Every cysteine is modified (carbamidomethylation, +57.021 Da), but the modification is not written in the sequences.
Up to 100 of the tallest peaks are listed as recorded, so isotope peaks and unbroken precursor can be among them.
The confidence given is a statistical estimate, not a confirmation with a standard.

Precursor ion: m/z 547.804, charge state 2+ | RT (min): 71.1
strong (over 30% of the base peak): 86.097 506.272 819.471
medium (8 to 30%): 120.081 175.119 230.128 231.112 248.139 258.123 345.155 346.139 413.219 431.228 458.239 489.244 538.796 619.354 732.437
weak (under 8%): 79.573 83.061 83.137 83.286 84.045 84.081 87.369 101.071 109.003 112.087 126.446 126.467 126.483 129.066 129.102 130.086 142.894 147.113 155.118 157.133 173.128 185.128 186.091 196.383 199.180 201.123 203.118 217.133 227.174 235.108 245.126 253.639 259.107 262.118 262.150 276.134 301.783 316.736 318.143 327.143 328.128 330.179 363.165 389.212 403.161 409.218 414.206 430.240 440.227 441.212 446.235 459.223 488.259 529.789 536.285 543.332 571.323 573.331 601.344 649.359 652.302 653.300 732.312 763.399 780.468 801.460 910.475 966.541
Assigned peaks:
m/z 175.119: y1
m/z 262.150: y2
m/z 409.218: y3
m/z 506.272: y4
m/z 253.639: y4^2
m/z 619.354: y5
m/z 732.437: y6
m/z 819.471: y7
m/z 966.541: y8
m/z 276.134: b2
m/z 363.165: b3
m/z 245.126: y2-NH3
m/z 488.259: y4-H2O
m/z 489.244: y4-NH3
m/z 601.344: y5-H2O
m/z 801.460: y7-H2O
m/z 258.123: b2-H2O
m/z 259.107: b2-NH3
m/z 345.155: b3-H2O
m/z 346.139: b3-NH3
m/z 458.239: b4-H2O
m/z 459.223: b4-NH3
m/z 571.323: b5-H2O
m/z 101.071: a1
m/z 248.139: a2
m/z 538.796: precursor-H2O^2
m/z 173.128: int(SL-CO)
m/z 199.180: int(LL-CO)
m/z 201.123: int(SL)
m/z 227.174: int(LL)
m/z 235.108: int(FS)
m/z 84.045: immonium Q-NH3
m/z 86.097: immonium L/I
m/z 112.087: immonium R-NH3
m/z 120.081: immonium F
Proposed peptides:
* QFSLLPFSR (prob. 99%)
PTMs: none | Intensity explained: 74% | Cleavages seen: 8 of 8 | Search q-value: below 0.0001 | Measured neutral mass: 1093.593 Da | Order not fixed by the main ion series: none

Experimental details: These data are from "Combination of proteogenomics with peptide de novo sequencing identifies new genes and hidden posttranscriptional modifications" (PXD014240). Biological source: Sordaria macrospora. Recorded for this sample: strain: R19027 (wild type); genotype: wild type; genome: PRJNA391581; material: mycelium; time: 7 days; medium: BMM liquid medium; method: trypsin digestion, pH 8. Enzyme used for proteolysis: trypsin.